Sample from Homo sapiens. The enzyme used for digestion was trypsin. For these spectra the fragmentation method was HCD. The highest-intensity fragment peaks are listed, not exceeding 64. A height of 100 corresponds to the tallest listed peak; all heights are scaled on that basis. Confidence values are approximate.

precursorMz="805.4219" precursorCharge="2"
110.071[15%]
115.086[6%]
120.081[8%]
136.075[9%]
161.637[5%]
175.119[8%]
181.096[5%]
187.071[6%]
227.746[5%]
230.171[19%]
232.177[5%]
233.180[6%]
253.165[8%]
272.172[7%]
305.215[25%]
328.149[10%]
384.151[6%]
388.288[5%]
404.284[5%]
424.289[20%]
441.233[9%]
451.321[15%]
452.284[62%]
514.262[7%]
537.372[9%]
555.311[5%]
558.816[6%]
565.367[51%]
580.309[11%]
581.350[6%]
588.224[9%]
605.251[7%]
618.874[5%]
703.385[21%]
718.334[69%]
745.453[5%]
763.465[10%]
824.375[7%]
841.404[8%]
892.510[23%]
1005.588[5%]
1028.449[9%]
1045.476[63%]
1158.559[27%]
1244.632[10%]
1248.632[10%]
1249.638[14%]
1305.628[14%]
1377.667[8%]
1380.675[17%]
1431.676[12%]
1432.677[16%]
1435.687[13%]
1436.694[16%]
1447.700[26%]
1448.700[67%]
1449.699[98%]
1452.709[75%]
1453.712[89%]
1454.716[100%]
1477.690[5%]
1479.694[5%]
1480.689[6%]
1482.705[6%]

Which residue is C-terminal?
Glycine, symbol G.

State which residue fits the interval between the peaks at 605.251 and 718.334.
Observed difference: 113.083. Matching residue: leucine or isoleucine (L/I). Residue mass: 113.084.

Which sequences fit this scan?
[+304.2071]-FLPTELREDEG
Match confidence: 0.99

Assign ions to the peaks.
120.081 (immonium F); 187.071 (y2-H2O); 305.215 (cleaved tag); 328.149 (PTE internal); 424.289 (a1); 441.233 (LPTE internal); 452.284 (b1); 514.262 (LRED internal); 537.372 (a2); 565.367 (b2); 581.350 (b7^2); 588.224 (y5-NH3); 605.251 (y5); 703.385 (b9^2); 718.334 (y6); 745.453 (b4-H2O); 763.465 (b4); 892.510 (b5); 1005.588 (b6); 1028.449 (y9-NH3); 1045.476 (y9); 1158.559 (y10)

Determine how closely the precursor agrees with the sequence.
Computed m/z 805.4233, giving -1.7 ppm error.

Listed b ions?
b1, b2, b4, b5, b6, b7 and b9.

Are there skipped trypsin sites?
Total missed: 1 (after R7).